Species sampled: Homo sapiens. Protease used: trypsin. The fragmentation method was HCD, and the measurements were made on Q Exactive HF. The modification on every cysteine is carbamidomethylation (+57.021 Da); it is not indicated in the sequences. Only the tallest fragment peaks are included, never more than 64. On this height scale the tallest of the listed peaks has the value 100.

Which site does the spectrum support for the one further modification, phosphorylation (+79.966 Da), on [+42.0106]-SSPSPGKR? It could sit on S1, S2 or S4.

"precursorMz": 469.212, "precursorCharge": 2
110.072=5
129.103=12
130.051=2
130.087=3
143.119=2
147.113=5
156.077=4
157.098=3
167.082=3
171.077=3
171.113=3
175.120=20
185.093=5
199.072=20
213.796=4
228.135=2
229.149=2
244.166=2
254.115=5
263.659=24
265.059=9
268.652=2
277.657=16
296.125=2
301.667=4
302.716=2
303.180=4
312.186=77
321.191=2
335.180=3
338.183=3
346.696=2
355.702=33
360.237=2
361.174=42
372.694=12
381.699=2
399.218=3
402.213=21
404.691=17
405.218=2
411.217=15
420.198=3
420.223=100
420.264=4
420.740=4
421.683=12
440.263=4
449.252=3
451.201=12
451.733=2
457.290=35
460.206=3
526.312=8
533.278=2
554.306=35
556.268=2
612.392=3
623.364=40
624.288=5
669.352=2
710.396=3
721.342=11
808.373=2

The signal assigned to y6++ at 361.174, y5+ at 624.288 and y6+ at 721.342 is compatible with S4 and not with S2. y6++ at 361.174, y7++ at 404.691 and y6+ at 721.342: consistent with S4, not with S1. Answer: S4 ([+42.0106]-SSPS[+79.9663]PGKR).

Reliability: high, 99%
Assignments:
130.051 b1+
157.098 internal-SP-CO
167.082 internal-SP-H2O
175.120 y1+
185.093 internal-SP
199.072 b2-H2O+
229.149 y4++
263.659 y5-H3PO4++
265.059 internal-PS[+79.9663]
296.125 b3-H2O+
312.186 y6-H3PO4++
355.702 y7-H3PO4++
360.237 y3+
361.174 y6++
404.691 y7++
420.223 prec-H3PO4++
440.263 y4-NH3+
457.290 y4+
460.206 prec-H2O++
526.312 y5-H3PO4+
623.364 y6-H3PO4+
624.288 y5+
710.396 y7-H3PO4+
721.342 y6+
808.373 y7+